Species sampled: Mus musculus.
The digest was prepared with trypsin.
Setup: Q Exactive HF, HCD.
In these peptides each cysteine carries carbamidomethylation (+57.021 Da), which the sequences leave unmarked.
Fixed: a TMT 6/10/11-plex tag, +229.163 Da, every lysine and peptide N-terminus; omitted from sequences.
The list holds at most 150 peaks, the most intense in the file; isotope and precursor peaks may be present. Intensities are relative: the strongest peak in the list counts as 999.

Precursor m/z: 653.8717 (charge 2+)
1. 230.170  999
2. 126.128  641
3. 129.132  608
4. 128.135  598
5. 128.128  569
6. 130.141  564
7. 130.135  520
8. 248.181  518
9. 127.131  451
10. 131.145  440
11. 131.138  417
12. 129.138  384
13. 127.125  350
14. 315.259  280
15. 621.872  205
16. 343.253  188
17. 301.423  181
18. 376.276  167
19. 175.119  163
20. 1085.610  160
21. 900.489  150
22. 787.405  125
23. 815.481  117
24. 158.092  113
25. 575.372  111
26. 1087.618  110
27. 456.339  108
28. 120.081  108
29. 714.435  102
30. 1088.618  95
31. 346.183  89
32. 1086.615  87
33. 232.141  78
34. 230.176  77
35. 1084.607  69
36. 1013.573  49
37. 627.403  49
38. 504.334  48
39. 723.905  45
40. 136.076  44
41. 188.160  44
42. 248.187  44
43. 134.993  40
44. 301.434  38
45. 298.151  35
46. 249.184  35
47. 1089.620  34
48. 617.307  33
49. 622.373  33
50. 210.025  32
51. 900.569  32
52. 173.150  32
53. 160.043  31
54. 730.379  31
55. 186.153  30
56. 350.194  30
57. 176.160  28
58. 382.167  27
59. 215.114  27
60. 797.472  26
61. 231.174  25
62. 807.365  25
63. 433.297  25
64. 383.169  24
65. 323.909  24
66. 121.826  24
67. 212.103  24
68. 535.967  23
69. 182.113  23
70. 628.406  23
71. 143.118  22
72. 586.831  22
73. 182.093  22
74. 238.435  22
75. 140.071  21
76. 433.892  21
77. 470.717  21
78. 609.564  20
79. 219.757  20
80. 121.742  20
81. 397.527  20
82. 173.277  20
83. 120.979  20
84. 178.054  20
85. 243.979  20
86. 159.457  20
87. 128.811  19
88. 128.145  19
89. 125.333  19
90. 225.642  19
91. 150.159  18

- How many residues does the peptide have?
  A total of 10 residues.

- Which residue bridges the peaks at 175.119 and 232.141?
  That is a gap of 57.022, so it matches glycine (G) (residue mass 57.021).

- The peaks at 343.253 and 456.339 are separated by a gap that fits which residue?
  A gap of 113.086 fits leucine or isoleucine (L/I), residue mass 113.084.

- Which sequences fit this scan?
  ILGNSTLM[+15.9949]GR
Chance of being right: 0.99
Runners-up: none found

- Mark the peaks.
  - reporter ion, 126.128
- reporter ion, 127.125
- reporter ion, 127.131
- reporter ion, 128.128
- reporter ion, 128.135
- reporter ion, 129.132
- reporter ion, 129.138
- reporter ion, 130.135
- reporter ion, 130.141
- reporter ion, 131.138
- reporter ion, 131.145
- y1-NH3, 158.092
- y1, 175.119
- y2-NH3, 215.114
- whole tag, 230.170
- whole tag isotope, 231.174
- y2, 232.141
- a1, 315.259
- b1, 343.253
- b2, 456.339
- precursor-CH4SO^2+, 621.872
- precursor-CH4SO^2+ isotope, 622.373
- b4, 627.403
- b4 isotope, 628.406
- b5, 714.435
- y8-CH4SO, 787.405
- b6-H2O, 797.472
- b6, 815.481
- y9-CH4SO, 900.489

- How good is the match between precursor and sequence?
  The expected m/z is 653.8712, making the error +0.8 ppm.